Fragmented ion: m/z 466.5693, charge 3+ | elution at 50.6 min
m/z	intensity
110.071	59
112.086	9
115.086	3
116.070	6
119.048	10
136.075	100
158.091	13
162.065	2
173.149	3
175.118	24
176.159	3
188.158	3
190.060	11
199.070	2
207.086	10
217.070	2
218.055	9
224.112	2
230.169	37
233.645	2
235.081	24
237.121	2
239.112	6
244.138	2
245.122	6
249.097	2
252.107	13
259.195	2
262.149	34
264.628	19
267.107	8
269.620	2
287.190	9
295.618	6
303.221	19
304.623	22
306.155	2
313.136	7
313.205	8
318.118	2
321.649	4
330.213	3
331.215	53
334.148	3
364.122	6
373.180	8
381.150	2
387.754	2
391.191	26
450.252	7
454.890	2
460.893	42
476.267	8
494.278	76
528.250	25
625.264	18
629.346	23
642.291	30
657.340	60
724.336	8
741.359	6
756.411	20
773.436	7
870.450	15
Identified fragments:
* 175.118 = y1
* 262.149 = y2
* 391.191 = y3
* 528.250 = y4
* 264.628 = y4(2+)
* 642.291 = y5
* 321.649 = y5(2+)
* 741.359 = y6
* 331.215 = b1
* 494.278 = b2
* 657.340 = b3
* 756.411 = b4
* 870.450 = b5
* 158.091 = y1-NH3
* 244.138 = y2-H2O
* 245.122 = y2-NH3
* 373.180 = y3-H2O
* 625.264 = y5-NH3
* 313.136 = y5-NH3(2+)
* 724.336 = y6-NH3
* 476.267 = b2-H2O
* 303.221 = a1
* 629.346 = a3
* 460.893 = precursor-NH3(3+)
* 224.112 = internal NH-CO
* 239.112 = internal HE-CO
* 249.097 = internal HE-H2O
* 252.107 = internal NH
* 267.107 = internal HE
* 381.150 = internal NHE
* 110.071 = immonium H
* 112.086 = immonium R-NH3
* 136.075 = immonium Y
* 230.169 = tag ion
Proposed peptide: [+229.1629]-TYYVNHESR
Conf.: 99%
Elemental formula: C59[13C]4H93N16[15N]O19
Monoisotopic mass: 1396.6938 Da
Observed mass: 1396.686 Da
Order not fixed by the main ion series: none

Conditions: The study covers Mus musculus and Rattus norvegicus. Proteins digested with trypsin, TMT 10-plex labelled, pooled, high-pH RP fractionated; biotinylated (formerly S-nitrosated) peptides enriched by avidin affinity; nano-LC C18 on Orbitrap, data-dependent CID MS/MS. Proteolytic enzyme: trypsin. Acquisition was done on Q Exactive HF.